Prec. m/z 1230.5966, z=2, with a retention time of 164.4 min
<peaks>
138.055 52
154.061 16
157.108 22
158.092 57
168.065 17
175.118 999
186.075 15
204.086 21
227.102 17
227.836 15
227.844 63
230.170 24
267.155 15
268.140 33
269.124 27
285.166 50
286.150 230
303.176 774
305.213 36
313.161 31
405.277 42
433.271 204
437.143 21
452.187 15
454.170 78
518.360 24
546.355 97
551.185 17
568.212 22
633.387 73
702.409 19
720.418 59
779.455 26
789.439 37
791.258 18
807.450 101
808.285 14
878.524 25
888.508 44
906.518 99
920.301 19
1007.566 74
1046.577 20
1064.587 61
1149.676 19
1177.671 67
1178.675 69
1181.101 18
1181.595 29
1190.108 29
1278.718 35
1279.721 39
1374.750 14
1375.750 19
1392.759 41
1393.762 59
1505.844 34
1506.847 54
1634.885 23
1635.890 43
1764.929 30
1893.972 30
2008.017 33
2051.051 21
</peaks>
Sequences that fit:
* [+304.2071]-QLSSSVTGLTNIEEENC[+47.9847]QR (0.90)
Mods: a TMTpro tag on the N-terminus and trioxidation on C17
Formula: C92[13C]7H167N27[15N]2O41S
Precursor mass error: +0.6 ppm
Cleavages seen: 17 of 18
Source protein: Ras GTPase-activating-like protein IQGAP1 (IQGAP1, P46940)
Location: 478-496
Taxon: Homo sapiens
Precursor neutral mass: 2459.179 Da
Order not fixed by the main ion series: none
Fragment ions:
<peaks>
138.055 52 [unknown]
154.061 16 [unknown]
157.108 22 [y1-H2O]
158.092 57 [y1-NH3]
168.065 17 [unknown]
175.118 999 [y1]
186.075 15 [unknown]
204.086 21 [unknown]
227.102 17 [unknown]
227.836 15 [unknown]
227.844 63 [unknown]
230.170 24 [unknown]
267.155 15 [unknown]
268.140 33 [unknown]
269.124 27 [unknown]
285.166 50 [y2-H2O]
286.150 230 [y2-NH3]
303.176 774 [y2]
305.213 36 [cleaved tag]
313.161 31 [unknown]
405.277 42 [a1]
433.271 204 [b1]
437.143 21 [y3-NH3]
452.187 15 [unknown]
454.170 78 [y3]
518.360 24 [a2]
546.355 97 [b2]
551.185 17 [y4-NH3]
568.212 22 [y4]
633.387 73 [b3]
702.409 19 [b4-H2O]
720.418 59 [b4]
779.455 26 [a5]
789.439 37 [b5-H2O]
791.258 18 [unknown]
807.450 101 [b5]
808.285 14 [y6-H2O]
878.524 25 [a6]
888.508 44 [b6-H2O]
906.518 99 [b6]
920.301 19 [unknown]
1007.566 74 [b7]
1046.577 20 [b8-H2O]
1064.587 61 [b8]
1149.676 19 [a9]
1177.671 67 [b9]
1178.675 69 [b9 isotope]
1181.101 18 [unknown]
1181.595 29 [unknown]
1190.108 29 [unknown]
1278.718 35 [b10]
1279.721 39 [b10 isotope]
1374.750 14 [b11-H2O]
1375.750 19 [b11-H2O isotope]
1392.759 41 [b11]
1393.762 59 [b11 isotope]
1505.844 34 [b12]
1506.847 54 [b12 isotope]
1634.885 23 [b13]
1635.890 43 [b13 isotope]
1764.929 30 [unknown]
1893.972 30 [unknown]
2008.017 33 [unknown]
2051.051 21 [unknown]
</peaks>

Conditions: Sample: Homo sapiens. Conditions of this sample: method: TMTpro 18-plex, Orbitrap HCD MS2. Peptides were produced with trypsin as the protease. For these spectra the fragmentation method was HCD.